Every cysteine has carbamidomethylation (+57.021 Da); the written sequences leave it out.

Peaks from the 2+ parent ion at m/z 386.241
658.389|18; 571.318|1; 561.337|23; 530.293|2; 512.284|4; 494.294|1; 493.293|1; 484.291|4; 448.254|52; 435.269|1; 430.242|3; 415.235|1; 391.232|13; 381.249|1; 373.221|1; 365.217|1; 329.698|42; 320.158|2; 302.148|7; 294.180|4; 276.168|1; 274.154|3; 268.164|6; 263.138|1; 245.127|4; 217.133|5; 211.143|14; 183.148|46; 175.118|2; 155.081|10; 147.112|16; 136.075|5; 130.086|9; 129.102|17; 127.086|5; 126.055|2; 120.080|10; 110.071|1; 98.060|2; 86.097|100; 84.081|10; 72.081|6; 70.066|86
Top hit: LPIGPFK
Est. probability: 0.99
PTMs: none
Calculated monoisotopic mass: 770.4691 Da
Share of listed intensity explained: 94%
Bond coverage: 6 of 6
Residues whose order the peaks leave open: none
What each peak is: Imm-P = 70.066, Imm-K-NH3 = 84.081, Imm-L/I = 86.097, Imm-F = 120.080, internal GP-CO = 127.086, y1-H2O = 129.102, y1-NH3 = 130.086, y1 = 147.112, internal GP = 155.081, a2 = 183.148, b2 = 211.143, internal PF-CO = 217.133, internal PF = 245.127, internal PIG = 268.164, y2-H2O = 276.168, y2 = 294.180, internal GPF = 302.148, y6++ = 329.698, internal PIGP = 365.217, y3-H2O = 373.221, b4 = 381.249, y3 = 391.232, internal IGPF = 415.235, y4-H2O = 430.242, y4 = 448.254, internal PIGPF = 512.284, y5 = 561.337, y6 = 658.389

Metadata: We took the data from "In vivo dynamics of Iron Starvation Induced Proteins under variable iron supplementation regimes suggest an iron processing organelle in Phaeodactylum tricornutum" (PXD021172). The sample was taken from Phaeodactylum tricornutum. Sample details: material: cells. Cleaved with trypsin. What were the spectra measured on? Q Exactive Plus.